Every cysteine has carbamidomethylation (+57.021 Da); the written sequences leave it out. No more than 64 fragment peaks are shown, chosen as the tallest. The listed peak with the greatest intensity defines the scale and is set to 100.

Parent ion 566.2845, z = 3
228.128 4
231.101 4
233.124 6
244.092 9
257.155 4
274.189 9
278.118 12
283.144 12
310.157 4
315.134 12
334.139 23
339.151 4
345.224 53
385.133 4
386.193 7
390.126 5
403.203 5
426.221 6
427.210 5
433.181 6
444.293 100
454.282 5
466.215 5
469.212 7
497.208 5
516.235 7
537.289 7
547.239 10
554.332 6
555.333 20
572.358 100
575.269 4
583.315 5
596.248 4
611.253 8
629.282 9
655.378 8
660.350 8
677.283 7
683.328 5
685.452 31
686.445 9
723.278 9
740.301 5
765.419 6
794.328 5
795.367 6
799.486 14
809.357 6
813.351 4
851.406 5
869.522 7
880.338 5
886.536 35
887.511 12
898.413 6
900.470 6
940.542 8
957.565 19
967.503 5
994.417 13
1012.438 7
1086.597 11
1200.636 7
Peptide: GEFYNEASNLQVAVR
Match probability: 0.99
Other candidates: none close
Mods: none
Calculated mass: 1695.8216 Da
Error: +5.9 ppm
Matched intensity: 61%
Backbone bonds with an ion: 10 of 14
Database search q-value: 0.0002
Order not fixed by the main ion series: G1-F3, A7-S8, V14-R15
Fragment matches: 274.189 (y2); 278.118 (internal YN); 315.134 (internal NEA); 334.139 (b3); 345.224 (y3); 444.293 (y4); 469.212 (a4); 497.208 (b4); 555.333 (y5-NH3); 572.358 (y5); 611.253 (b5); 685.452 (y6); 723.278 (b6-NH3); 740.301 (b6); 799.486 (y7); 880.338 (b8-H2O); 940.542 (y9-NH3); 957.565 (y9); 994.417 (b9-H2O); 1086.597 (y10); 1200.636 (y11)

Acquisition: The biological source of the sample is Xenopus laevis. Formaldehyde cross-linked nuclei, sonication, immunoprecipitation with anti-Plk1 or pre-immune serum on protein A Sepharose, short SDS-PAGE, in-gel trypsin digestion; nanoRSLC C18 75 cm, 180 min gradient, TripleTOF 4600, DDA top 20 CID. Conditions of this sample: material: chromatin immunoprecipitate from sperm nuclei replicated in egg extract; extract: formaldehyde cross-linked chromatin immunoprecipitation, in-gel tryptic digest. The protein sample was treated with trypsin for digestion. Measured on TripleTOF 4600.